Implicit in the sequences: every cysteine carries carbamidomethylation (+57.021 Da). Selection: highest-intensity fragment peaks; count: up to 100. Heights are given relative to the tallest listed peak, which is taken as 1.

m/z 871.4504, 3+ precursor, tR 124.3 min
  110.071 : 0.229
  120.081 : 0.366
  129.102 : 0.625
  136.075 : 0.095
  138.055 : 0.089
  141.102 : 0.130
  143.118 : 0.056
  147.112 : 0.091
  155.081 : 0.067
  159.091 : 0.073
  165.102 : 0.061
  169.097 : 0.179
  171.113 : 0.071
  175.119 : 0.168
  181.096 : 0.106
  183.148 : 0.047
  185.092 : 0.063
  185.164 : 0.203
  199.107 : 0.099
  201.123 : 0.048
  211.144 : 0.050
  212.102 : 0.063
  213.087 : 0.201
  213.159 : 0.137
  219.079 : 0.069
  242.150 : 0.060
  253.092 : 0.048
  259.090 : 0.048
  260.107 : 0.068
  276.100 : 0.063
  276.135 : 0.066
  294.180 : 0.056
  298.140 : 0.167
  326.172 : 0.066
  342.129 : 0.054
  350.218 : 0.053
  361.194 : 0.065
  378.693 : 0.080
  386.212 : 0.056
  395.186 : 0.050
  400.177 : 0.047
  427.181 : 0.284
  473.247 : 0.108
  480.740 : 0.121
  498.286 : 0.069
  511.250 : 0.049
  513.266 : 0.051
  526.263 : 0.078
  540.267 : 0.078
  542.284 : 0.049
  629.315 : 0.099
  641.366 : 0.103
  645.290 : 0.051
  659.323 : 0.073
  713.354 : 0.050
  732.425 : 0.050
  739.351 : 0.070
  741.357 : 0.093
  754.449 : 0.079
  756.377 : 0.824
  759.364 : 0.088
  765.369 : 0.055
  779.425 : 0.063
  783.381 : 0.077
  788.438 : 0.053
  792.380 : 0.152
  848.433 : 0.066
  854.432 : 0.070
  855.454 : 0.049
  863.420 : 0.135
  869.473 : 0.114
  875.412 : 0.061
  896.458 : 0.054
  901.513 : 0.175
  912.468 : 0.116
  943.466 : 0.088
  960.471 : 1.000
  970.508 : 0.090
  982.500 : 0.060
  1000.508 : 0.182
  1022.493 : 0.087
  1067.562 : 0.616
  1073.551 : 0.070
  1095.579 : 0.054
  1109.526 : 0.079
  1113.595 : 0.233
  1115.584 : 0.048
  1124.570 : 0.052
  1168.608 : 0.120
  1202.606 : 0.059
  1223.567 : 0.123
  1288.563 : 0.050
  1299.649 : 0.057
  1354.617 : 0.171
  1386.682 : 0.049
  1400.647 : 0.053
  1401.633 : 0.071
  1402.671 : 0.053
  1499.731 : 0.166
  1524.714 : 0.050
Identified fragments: [(175.119, "y1"), (498.286, "y4"), (629.315, "y5"), (792.380, "y6"), (863.420, "y7"), (960.471, "y8"), (480.740, "y8^2+"), (1073.551, "y9"), (1202.606, "y10"), (1402.671, "y12"), (1499.731, "y13"), (1115.584, "y20^2+"), (171.113, "b2"), (511.250, "b6"), (759.364, "b8"), (1000.508, "b10"), (1113.595, "b11"), (741.357, "b8-H2O"), (854.432, "b9-H2O"), (982.500, "b10-H2O"), (1095.579, "b11-H2O"), (143.118, "a2"), (298.140, "internal PAE"), (427.181, "internal PAEE"), (540.267, "internal PAEEI"), (110.071, "imm(H)"), (120.081, "imm(F)"), (136.075, "imm(Y)")]
Suggested sequence: LGPDGATFLQIPAEEIPAYMSVHR
Estimated probability: 90%
Modified residues: none; Molecular formula: C118H182N30O35S; Mass error: +7.2 ppm; Share of listed intensity explained: 37%; Bond coverage: 15 of 23; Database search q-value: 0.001; Protein: TRPM8 channel-associated factor 1 (Tcaf1, Q8BNE1); Organism: Mus musculus; Order not fixed by the main ion series: L1-G2, P3-D4, G5-A6, T7-F8, L9-Q10, A13-E14, S21-H23
Another precursor seems to contribute: IKDNAVLFPDISMTPTIPWSPNR [z=3] - y3 386.212, y4 473.247, y5 659.323, b7 754.449, y6 756.377, b8 901.513, y8 970.508, y9 1067.562, y10 1168.608, y11 1299.649, y12 1386.682

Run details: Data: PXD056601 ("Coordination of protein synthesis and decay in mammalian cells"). Organism of origin: Mus musculus. Protein cleavage by trypsin. Measured on Orbitrap Exploris 480 (HCD).